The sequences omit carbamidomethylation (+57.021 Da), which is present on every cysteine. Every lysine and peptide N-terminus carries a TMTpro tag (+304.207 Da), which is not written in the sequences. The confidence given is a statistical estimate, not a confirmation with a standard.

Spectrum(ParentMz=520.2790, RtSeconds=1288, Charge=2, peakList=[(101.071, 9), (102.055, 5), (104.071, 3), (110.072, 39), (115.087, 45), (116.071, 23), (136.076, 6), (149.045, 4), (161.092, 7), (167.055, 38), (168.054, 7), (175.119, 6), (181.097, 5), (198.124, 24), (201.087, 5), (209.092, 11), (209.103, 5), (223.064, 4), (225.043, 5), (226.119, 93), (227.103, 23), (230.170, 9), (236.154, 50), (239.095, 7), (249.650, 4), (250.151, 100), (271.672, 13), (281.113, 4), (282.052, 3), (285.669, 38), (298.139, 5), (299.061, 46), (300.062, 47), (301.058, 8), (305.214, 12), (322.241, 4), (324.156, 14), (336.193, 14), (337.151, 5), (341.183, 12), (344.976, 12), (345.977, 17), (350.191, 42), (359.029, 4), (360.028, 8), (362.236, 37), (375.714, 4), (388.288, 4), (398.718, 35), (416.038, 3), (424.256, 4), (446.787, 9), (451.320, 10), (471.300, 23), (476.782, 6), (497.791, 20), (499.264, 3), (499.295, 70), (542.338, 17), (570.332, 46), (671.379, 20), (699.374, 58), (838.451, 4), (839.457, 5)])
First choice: GHAEPQP
Conf.: 0.99
Formula: C39[13C]7H71N11[15N]2O14 | Precursor mass error: +1.5 ppm | Explained intensity: 48% | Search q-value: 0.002 | Source protein: Cytosolic acyl coenzyme A thioester hydrolase (ACOT7, O00154) | Position in protein: 374-380 | Cleavage: one end was not made by the enzyme | Order not shown by the fragments: none
Marked peaks: 101.07 = Imm-Q; 102.06 = Imm-E; 110.07 = Imm-H; 116.07 = y1+; 226.12 = y2-H2O+; 227.10 = y2-NH3+; 298.14 = internal-AEP; 305.21 = cleaved tag; 324.16 = y3-NH3+; 341.18 = y3+; 350.19 = b4++; 362.24 = b1+; 398.72 = b5++; 471.30 = a2+; 499.30 = b2+; 542.34 = a3+; 570.33 = b3+; 671.38 = a4+; 699.37 = b4+

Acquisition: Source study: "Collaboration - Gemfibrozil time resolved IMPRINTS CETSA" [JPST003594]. The sample is from Homo sapiens. PC3 cells treated with gemfibrozil or DMSO, heat-challenged at several temperatures, soluble proteins digested, TMT16 labelled and pooled per temperature, fractionated offline, analysed on a Q Exactive. Proteins were digested with trypsin. How were the spectra acquired? On Q Exactive, using HCD.